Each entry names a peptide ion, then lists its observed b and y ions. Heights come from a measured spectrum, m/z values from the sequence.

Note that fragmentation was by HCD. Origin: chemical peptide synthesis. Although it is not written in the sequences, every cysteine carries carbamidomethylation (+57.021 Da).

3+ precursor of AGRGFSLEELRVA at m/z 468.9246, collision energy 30
189.123;0.040 [y_2]
285.167;0.040 [b_3]
288.648;0.040 [b_6^2]
342.188;0.020 [b_4]
345.224;0.220 [y_3]
409.711;0.020 [b_8^2]
415.243;0.020 [y_7^2]
458.309;0.620 [y_4]
489.257;0.100 [b_5]
576.289;0.710 [b_6]
587.351;1.000 [y_5]
608.825;0.110 [b_11^2]
658.359;0.020 [b_12^2]
667.365;0.040 [y_12^2]
689.373;0.480 [b_7]
716.394;0.930 [y_6]
818.416;0.140 [b_8]
829.478;0.070 [y_7]
947.458;0.040 [b_9]

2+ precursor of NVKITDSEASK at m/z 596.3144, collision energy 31
147.113;0.190 [y_1]
214.119;0.260 [b_2]
234.145;0.150 [y_2]
305.182;0.140 [y_3]
342.214;0.090 [b_3]
434.225;0.020 [y_4]
455.298;0.240 [b_4]
489.759;0.840 [y_9^2]
521.257;0.270 [y_5]
539.293;0.190 [y_10^2]
636.284;0.120 [y_6]
671.372;0.100 [b_6]
737.331;0.770 [y_7]
850.415;1.000 [y_8]
887.447;0.070 [b_8]
958.484;0.030 [b_9]
978.510;0.820 [y_9]
1045.516;0.020 [b_10]

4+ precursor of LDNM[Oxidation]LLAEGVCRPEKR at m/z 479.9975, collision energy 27
175.119;0.040 [y_1]
229.118;0.010 [b_2]
303.214;0.060 [y_2]
334.515;0.020 [y_8^3]
343.161;0.020 [b_3]
377.529;0.010 [y_9^3]
401.208;0.040 [y_10^3]
423.224;0.060 [y_6^2]
438.903;0.010 [y_11^3]
472.758;0.040 [y_7^2]
490.197;0.180 [b_4]
501.269;0.530 [y_8^2]
529.309;0.010 [y_4]
563.624;0.010 [y_14^3]
565.790;0.500 [y_9^2]
601.309;1.000 [y_10^2]
603.281;0.290 [b_5]
657.851;0.120 [y_11^2]
714.393;0.030 [y_12^2]
716.365;0.070 [b_6]
787.402;0.030 [b_7]

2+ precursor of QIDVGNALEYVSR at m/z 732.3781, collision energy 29
242.150;0.120 [b_2]
262.151;0.150 [y_2]
357.177;0.070 [b_3]
361.219;0.050 [y_3]
524.283;0.190 [y_4]
653.325;0.210 [y_5]
766.409;0.320 [y_6]
837.446;0.220 [y_7]
951.489;0.220 [y_8]
1008.511;1.000 [y_9]
1107.579;0.280 [y_10]
1222.606;0.920 [y_11]

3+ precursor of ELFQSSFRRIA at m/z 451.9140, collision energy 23
243.134;0.060 [b_2]
258.174;0.010 [y_4^2]
331.708;0.050 [y_5^2]
375.224;0.130 [y_6^2]
418.741;0.720 [y_7^2]
482.770;0.720 [y_8^2]
556.304;1.000 [y_9^2]
612.846;0.040 [y_10^2]

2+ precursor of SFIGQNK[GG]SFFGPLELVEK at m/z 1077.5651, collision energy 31
147.113;0.160 [y_1]
235.108;0.550 [b_2]
276.155;0.340 [y_2]
348.192;0.170 [b_3]
375.224;0.370 [y_3]
405.213;0.090 [b_4]
488.308;0.440 [y_4]
533.272;0.090 [b_5]
617.350;0.210 [y_5]
647.315;0.100 [b_6]
730.435;0.050 [y_6]
754.411;0.040 [y_12^2]
769.394;0.030 [b_13^2]
811.433;0.090 [y_13^2]
827.487;0.360 [y_7]
875.462;0.050 [y_14^2]
884.509;1.000 [y_8]
889.453;0.260 [b_7]
890.457;0.090 [b_15^2]
903.973;0.300 [y_15^2]
960.515;0.230 [y_16^2]
976.485;0.060 [b_8]
1031.577;0.520 [y_9]
1123.553;0.060 [b_9]
1178.646;0.420 [y_10]
1265.678;0.710 [y_11]
1270.621;0.130 [b_10]
1327.643;0.080 [b_11]
1507.816;0.180 [y_12]
1537.780;0.040 [b_13]
1621.858;0.120 [y_13]
1806.938;0.060 [y_15]